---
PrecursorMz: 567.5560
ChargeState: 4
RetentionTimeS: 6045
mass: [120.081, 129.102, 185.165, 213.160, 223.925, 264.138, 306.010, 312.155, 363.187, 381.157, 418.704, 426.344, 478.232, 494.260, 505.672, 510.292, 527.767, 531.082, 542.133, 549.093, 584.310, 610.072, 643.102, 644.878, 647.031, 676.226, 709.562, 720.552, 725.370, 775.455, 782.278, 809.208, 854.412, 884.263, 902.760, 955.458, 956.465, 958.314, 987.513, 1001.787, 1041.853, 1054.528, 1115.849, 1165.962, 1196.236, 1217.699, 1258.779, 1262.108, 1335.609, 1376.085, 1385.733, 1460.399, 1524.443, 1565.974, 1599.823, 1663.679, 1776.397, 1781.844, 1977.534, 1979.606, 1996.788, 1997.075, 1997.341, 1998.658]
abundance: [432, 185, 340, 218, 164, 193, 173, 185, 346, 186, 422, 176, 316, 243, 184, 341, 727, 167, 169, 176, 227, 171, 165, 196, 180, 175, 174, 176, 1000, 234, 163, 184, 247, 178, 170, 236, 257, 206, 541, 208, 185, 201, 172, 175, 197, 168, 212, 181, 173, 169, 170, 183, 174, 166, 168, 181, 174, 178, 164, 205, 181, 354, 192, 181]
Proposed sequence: LSVKPEDFALLVTEPTHNTR, probability 0.90
Modified residues: none
Calculated monoisotopic mass: 2266.1957 Da
Error: -0.4 ppm
Explained intensity: 36%
Bonds covered: 7 of 19
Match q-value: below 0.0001
Protein: Actin-related protein (CHLRE_06g249200v5, A0A2K3DLT7)
Location: 113-132
Species: Chlamydomonas reinhardtii
Observed mass: 2266.195 Da
Fragment matches: F immonium 120.081, y4++ 264.138, y6++ 363.187, y7-H2O++ 418.704, y8++ 478.232, b9++ 494.260, y9++ 527.767, y10++ 584.310, y6 725.370, y7 854.412, y8 955.458, y8 iso1 956.465, b9 987.513, y9 1054.528

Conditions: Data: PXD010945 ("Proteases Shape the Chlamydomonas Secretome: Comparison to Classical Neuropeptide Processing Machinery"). The sample was prepared from Chlamydomonas reinhardtii. Recorded for this sample: material: soluble secretome of mating gametes; extract: SDS-PAGE gel slice, tryptic digest. Protein cleavage by trypsin. Instrument used: Orbitrap Fusion.